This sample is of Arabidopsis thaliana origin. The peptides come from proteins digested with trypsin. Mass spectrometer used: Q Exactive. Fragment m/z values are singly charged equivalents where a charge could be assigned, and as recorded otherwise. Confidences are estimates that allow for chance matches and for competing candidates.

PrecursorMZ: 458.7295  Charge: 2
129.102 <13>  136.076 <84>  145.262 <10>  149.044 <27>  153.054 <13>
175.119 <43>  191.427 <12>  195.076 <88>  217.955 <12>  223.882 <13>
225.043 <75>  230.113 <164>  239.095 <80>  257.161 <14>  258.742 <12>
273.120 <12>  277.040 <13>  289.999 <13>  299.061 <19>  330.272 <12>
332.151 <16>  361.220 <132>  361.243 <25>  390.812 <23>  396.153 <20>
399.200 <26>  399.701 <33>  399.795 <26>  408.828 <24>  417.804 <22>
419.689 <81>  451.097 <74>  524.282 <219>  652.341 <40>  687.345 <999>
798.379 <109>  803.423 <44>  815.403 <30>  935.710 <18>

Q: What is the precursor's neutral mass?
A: The value is 915.444 Da, the product of (m/z − 1.00728) and 2.

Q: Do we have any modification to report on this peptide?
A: None.

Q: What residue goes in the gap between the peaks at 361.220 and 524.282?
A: Gap: 163.062 | Match: tyrosine (Y) | Residue mass: 163.063

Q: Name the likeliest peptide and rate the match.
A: TQYYSVR
Chance of being right: 99%

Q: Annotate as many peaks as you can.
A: 136.076: Y immonium, 175.119: y1, 230.113: b2, 257.161: y2-NH3, 361.220: y3, 399.200: y6-H2O++, 524.282: y4, 687.345: y5, 798.379: y6-NH3, 815.403: y6

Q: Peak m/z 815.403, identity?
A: mz=815.403; ion=y6; description=the last 6 residues (QYYSVR), charge 1+

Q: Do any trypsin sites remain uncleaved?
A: There are none.

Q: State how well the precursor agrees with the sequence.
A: Theoretical m/z = 458.7298, thus error = -0.6 ppm.